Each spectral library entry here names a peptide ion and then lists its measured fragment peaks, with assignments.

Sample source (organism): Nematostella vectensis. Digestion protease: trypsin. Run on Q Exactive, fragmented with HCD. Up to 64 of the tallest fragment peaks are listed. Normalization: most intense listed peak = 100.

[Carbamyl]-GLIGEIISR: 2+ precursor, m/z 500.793
72.081 1; 74.928 1;
74.932 3; 84.045 1 imm(E-H2O);
86.097 100 imm(L/I); 97.936 1;
101.035 1 b1; 102.055 1 imm(E);
136.076 4; 143.118 3 internal IG-CO;
171.113 3 internal IG; 175.119 5 y1;
186.124 9 a2; 199.180 3;
214.118 43 b2; 245.124 2 y2-NH3;
262.151 6 y2; 299.208 6 a3;
300.155 6 internal IGE; 327.202 7 b3;
358.209 1 y3-NH3; 375.235 6 y3;
384.224 3 b4; 394.238 1 y7++;
413.240 1 internal LIGE; 476.245 1;
488.319 9 y4; 617.361 6 y5;
656.375 1 y6-H2O; 674.382 54 y6;
787.466 11 y7
Confidence: 90%

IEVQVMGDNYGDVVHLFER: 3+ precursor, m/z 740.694
159.092 21; 175.119 45 y1;
183.113 19; 185.165 26;
199.180 7; 200.139 23 internal VQ-CO;
201.123 22 internal EV-CO; 211.108 23 internal EV-H2O;
213.159 29; 215.139 48 a2;
223.107 22; 228.134 65 internal VQ;
229.118 10 internal EV; 231.097 16;
243.134 100 b2; 251.102 23;
290.186 7; 304.160 9 y2;
327.203 61 internal VQV; 339.166 10 internal EVQ-H2O;
342.202 17 b3; 344.181 8;
357.176 20 internal EVQ; 451.230 22 y3;
470.258 8 b4; 501.302 36;
524.302 8; 541.333 8;
564.316 36 y4; 614.384 17;
628.341 25; 674.837 8 y11++;
683.348 10 b6-NH3; 701.372 53 y5;
726.875 9; 729.415 36;
732.347 10 y12++; 760.858 30 y13++;
791.398 22; 800.435 30 y6;
801.459 13; 826.380 55 y14++;
827.396 10; 828.481 49;
875.516 7; 875.915 30 y15++;
876.906 20 b16-NH3++; 883.935 42;
888.460 23; 899.503 17 y7;
931.422 9 y16-NH3++; 931.940 22;
940.441 8; 941.568 47;
976.973 24; 1026.563 7;
1042.616 67; 1071.559 40 y9;
1229.636 9; 1234.626 18 y10;
1269.739 9; 1348.661 7 y11;
1520.732 8; 1521.700 8
Confidence: 99%